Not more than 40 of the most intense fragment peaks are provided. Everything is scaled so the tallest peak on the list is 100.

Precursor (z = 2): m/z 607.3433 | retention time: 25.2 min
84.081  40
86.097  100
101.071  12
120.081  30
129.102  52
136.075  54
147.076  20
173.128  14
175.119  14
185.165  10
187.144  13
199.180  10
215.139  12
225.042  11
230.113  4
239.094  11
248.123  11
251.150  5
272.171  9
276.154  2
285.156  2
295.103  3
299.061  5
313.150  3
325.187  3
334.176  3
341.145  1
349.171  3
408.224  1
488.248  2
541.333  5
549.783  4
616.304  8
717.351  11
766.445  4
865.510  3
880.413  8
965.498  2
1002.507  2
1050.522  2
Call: KLIGEPQVTTQ
How sure: good, 85%
Alternatives: n/a
Molecular formula: C53H92N14O18
Intensity explained: 40%
Cleavages seen: 5 of 10
Specificity: one end was not made by the enzyme
Residues whose order the peaks leave open: K1-E5, P6-Q7
Annotated peaks:
m/z 84.081: immonium K-NH3
m/z 86.097: immonium L/I
m/z 101.071: immonium Q
m/z 147.076: y1
m/z 230.113: y2-H2O
m/z 248.123: y2
m/z 325.187: PQV internal
m/z 349.171: y3
m/z 541.333: b5
m/z 766.445: b7
m/z 865.510: b8

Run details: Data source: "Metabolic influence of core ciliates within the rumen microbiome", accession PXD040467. Source organism: Bos taurus. The enzyme used for digestion was trypsin. Instrument of acquisition: Q Exactive HF.